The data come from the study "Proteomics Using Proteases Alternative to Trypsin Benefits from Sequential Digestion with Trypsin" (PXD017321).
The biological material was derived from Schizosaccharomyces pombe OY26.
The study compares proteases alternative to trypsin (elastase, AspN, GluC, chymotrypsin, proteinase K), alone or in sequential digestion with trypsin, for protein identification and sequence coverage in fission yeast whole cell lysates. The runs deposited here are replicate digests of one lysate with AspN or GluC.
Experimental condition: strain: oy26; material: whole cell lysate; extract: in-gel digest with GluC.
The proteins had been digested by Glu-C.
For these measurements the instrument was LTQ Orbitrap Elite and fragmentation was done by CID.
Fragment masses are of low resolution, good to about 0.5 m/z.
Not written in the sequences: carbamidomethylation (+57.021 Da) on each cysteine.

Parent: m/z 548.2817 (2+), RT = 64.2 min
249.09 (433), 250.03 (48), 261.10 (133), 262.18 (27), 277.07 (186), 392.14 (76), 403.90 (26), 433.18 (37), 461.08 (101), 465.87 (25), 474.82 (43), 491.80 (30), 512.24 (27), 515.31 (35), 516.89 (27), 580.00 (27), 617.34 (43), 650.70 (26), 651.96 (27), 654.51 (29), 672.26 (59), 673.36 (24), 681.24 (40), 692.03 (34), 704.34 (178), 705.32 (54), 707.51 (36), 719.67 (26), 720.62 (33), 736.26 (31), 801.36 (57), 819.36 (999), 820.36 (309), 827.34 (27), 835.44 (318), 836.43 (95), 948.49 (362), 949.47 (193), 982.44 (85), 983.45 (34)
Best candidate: LYDSKEVLE
Confidence: confident
Calculated monoisotopic mass: 1094.5496 Da
Explained intensity: 84%
Cleavages seen: 7 of 8
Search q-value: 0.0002
From protein: Uncharacterized protein C21B10.08c (SPBC21B10.08c, P78833)
Taxon: Schizosaccharomyces pombe
Measured neutral mass: 1094.549 Da
Peak assignments:
249.09: a2
261.10: y2
277.07: b2
392.14: b3
461.08: b4-H2O
491.80: y8++
617.34: y5
704.34: y6
705.32: y6 iso1
736.26: b6
801.36: y7-H2O
819.36: y7
820.36: y7 iso1
835.44: b7
836.43: b7 iso1
948.49: b8
949.47: b8 iso1
982.44: y8
983.45: y8 iso1